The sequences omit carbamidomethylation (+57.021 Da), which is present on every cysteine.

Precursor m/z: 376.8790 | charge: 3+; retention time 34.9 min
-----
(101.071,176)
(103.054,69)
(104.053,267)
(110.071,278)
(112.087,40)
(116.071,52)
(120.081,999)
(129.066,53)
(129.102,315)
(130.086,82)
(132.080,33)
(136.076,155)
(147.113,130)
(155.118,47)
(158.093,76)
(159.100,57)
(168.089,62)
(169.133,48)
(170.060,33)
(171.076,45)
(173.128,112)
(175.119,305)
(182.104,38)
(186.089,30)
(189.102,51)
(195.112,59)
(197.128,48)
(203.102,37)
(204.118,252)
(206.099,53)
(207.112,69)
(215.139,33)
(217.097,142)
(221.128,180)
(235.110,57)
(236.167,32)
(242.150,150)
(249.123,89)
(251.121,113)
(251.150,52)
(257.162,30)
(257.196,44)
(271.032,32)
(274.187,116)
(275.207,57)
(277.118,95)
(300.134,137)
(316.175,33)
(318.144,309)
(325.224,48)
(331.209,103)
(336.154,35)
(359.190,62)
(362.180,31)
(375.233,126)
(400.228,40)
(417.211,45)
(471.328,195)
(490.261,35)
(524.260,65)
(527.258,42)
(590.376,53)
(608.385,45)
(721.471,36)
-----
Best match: MFEIHPVKK
Chance of being right: 0.99
Close rivals: none found
Formula: C53H85N13O12S
Calculated monoisotopic mass: 1127.6161 Da
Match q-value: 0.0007
Peak annotations:
-----
(101.071,176) (none)
(103.054,69) (none)
(104.053,267) (imm M)
(110.071,278) (imm H)
(112.087,40) (none)
(116.071,52) (none)
(120.081,999) (imm F)
(129.066,53) (none)
(129.102,315) (y1-H2O)
(130.086,82) (y1-NH3)
(132.080,33) (none)
(136.076,155) (none)
(147.113,130) (y1)
(155.118,47) (none)
(158.093,76) (none)
(159.100,57) (none)
(168.089,62) (none)
(169.133,48) (none)
(170.060,33) (none)
(171.076,45) (none)
(173.128,112) (none)
(175.119,305) (none)
(182.104,38) (none)
(186.089,30) (none)
(189.102,51) (none)
(195.112,59) (none)
(197.128,48) (none)
(203.102,37) (none)
(204.118,252) (none)
(206.099,53) (none)
(207.112,69) (none)
(215.139,33) (none)
(217.097,142) (none)
(221.128,180) (none)
(235.110,57) (none)
(236.167,32) (y4 2+)
(242.150,150) (none)
(249.123,89) (none)
(251.121,113) (a2)
(251.150,52) (none)
(257.162,30) (none)
(257.196,44) (y2-H2O)
(271.032,32) (none)
(274.187,116) (none)
(275.207,57) (y2)
(277.118,95) (none)
(300.134,137) (none)
(316.175,33) (none)
(318.144,309) (none)
(325.224,48) (int(PVK))
(331.209,103) (none)
(336.154,35) (none)
(359.190,62) (none)
(362.180,31) (none)
(375.233,126) (none)
(400.228,40) (none)
(417.211,45) (none)
(471.328,195) (y4)
(490.261,35) (none)
(524.260,65) (none)
(527.258,42) (int(FEIH))
(590.376,53) (none)
(608.385,45) (y5)
(721.471,36) (y6)
-----

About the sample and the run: Digested with trypsin. The mass spectrometer used was Q Exactive HF, with HCD as the fragmentation method.